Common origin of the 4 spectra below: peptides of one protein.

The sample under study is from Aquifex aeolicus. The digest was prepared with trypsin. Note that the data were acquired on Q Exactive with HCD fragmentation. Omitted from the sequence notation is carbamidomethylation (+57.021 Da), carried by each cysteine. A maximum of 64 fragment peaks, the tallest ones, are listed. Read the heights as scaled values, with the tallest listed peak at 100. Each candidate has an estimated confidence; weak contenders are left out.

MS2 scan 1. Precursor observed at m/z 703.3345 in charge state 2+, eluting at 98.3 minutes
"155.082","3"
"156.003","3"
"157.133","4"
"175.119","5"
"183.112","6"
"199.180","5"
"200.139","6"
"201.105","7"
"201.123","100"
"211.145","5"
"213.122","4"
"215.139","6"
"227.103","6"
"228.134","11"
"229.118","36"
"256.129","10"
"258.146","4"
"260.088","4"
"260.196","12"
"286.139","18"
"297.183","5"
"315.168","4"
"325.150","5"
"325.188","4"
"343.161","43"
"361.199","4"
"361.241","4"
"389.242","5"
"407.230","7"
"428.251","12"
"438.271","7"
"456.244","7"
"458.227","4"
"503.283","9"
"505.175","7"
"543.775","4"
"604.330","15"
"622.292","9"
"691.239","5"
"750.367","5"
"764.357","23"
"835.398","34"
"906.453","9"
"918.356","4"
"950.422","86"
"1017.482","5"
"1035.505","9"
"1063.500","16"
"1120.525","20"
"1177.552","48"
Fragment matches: 260.196 y2 +LK | 389.242 y3 +E | 503.283 y4 +N | 604.330 y5 +T | 764.357 y6 +C | 835.398 y7 +A | 950.422 y8 +D | 1063.500 y9 +L | 1120.525 y10 +G | 1177.552 y11 +G | 229.118 b2 +DL | 286.139 b3 +G | 343.161 b4 +G | 456.244 b5 +L | 325.150 b4-18 | 201.123 a2 | 258.146 a3 | 315.168 a4 | 428.251 a5 | 228.134 int. LGG | 458.227 int. TNEL
Proposed peptides:
1. DLGGLDACTNELK (99%)

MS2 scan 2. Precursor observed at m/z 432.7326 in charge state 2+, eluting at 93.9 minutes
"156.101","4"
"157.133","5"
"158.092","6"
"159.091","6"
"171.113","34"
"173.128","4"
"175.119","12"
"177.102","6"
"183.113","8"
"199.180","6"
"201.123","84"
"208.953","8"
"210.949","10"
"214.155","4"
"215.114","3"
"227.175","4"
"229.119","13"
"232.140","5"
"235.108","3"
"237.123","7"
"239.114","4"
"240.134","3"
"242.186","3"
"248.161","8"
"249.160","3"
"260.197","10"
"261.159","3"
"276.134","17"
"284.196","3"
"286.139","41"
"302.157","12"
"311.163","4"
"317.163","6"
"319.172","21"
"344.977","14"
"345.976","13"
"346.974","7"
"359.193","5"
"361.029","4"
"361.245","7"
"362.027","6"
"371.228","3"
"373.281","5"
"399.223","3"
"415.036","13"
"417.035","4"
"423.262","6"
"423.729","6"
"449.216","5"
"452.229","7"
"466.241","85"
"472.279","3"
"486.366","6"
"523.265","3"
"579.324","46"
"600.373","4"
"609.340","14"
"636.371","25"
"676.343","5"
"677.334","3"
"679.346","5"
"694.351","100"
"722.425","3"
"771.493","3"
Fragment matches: 175.119 y1 +R | 232.140 y2 +G | 319.172 y3 +S | 466.241 y4 +F | 579.324 y5 +I | 694.351 y6 +D | 171.113 b2 +GL | 286.139 b3 +D | 399.223 b4 +I | 158.092 y1-17 | 215.114 y2-17 | 449.216 y4-17 | 676.343 y6-18 | 371.228 a4 | 423.729 prec-18^2+ | 201.123 int. LD-28 | 229.119 int. LD | 235.108 int. FS | 261.159 int. IF
Proposed peptides:
1. GLDIFSGR (99%)

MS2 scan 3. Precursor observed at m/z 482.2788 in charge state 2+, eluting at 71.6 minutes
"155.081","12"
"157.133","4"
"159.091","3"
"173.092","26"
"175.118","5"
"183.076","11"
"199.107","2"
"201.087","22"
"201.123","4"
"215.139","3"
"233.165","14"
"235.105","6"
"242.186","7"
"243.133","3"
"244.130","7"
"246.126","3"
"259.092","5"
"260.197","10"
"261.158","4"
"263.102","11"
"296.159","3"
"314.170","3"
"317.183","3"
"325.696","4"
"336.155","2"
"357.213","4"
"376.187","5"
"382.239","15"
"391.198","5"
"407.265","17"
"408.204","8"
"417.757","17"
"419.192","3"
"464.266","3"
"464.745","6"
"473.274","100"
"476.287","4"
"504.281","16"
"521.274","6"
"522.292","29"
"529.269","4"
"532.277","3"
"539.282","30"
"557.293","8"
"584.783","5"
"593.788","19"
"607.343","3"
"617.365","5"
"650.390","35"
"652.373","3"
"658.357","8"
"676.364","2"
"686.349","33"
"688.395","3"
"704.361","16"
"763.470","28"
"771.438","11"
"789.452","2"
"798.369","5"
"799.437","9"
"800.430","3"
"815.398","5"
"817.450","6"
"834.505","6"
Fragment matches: 260.197 y2 +IK | 407.265 y3 +F | 522.292 y4 +D | 650.390 y5 +K | 325.696 y5^2+ | 763.470 y6 +L | 382.239 y6^2+ | 834.505 y7 +A | 417.757 y7^2+ | 201.087 b2 +EA | 314.170 b3 +L | 557.293 b5 +KD | 704.361 b6 +F | 817.450 b7 +I | 242.186 y2-18 | 504.281 y4-18 | 317.183 y5-17^2+ | 183.076 b2-18 | 296.159 b3-18 | 539.282 b5-18 | 686.349 b6-18 | 799.437 b7-18 | 173.092 a2 | 676.364 a6 | 789.452 a7 | 473.274 prec-18^2+ | 233.165 int. FI-28 | 235.105 int. DF-28 | 244.130 int. KD | 261.158 int. FI | 263.102 int. DF | 357.213 int. LKD | 376.187 int. DFI | 391.198 int. KDF
Proposed peptides:
1. EALKDFIK (99%)

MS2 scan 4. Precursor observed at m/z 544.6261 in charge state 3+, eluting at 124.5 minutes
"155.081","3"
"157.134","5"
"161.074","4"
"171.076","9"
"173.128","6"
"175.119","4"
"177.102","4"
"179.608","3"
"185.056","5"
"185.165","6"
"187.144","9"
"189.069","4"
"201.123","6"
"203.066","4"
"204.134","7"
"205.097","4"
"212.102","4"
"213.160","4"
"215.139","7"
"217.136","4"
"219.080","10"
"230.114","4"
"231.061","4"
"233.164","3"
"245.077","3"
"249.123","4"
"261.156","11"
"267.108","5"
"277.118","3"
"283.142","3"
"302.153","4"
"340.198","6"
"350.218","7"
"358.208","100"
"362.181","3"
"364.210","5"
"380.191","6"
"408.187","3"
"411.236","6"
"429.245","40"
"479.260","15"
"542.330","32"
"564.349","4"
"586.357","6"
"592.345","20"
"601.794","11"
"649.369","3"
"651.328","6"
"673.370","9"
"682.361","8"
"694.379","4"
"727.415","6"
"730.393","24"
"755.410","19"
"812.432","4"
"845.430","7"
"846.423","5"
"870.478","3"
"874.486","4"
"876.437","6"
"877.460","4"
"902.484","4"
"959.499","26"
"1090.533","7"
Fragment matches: 204.134 y2 +GK | 261.156 y3 +G | 358.208 y4 +P | 179.608 y4^2+ | 429.245 y5 +A | 542.330 y6 +L | 673.370 y7 +M | 730.393 y8 +G | 877.460 y9 +F | 213.160 b2 +VL | 350.218 b3 +H | 479.260 b4 +E | 592.345 b5 +L | 755.410 b6 +Y | 902.484 b7 +F | 959.499 b8 +G | 1090.533 b9 +M | 340.198 y4-18 | 185.165 a2 | 564.349 a5 | 727.415 a6 | 874.486 a7 | 155.081 int. PG | 161.074 int. GM-28 | 177.102 int. FG-28 | 189.069 int. GM | 205.097 int. FG | 212.102 int. PGG | 267.108 int. HE | 283.142 int. APGG | 302.153 int. GML | 362.181 int. LHE-18 | 380.191 int. LHE
Proposed peptides:
1. VLHELYFGMLAPGGK (99%)

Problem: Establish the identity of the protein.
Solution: Superoxide dismutase [Fe] (sodB, O67470).

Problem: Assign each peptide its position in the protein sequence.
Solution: VLHELYFGMLAPGGK (80-94), DLGGLDACTNELK (108-120), GLDIFSGR (133-140), EALKDFIK (206-213).

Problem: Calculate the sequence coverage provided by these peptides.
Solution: Covered residues: 44/213 (21%).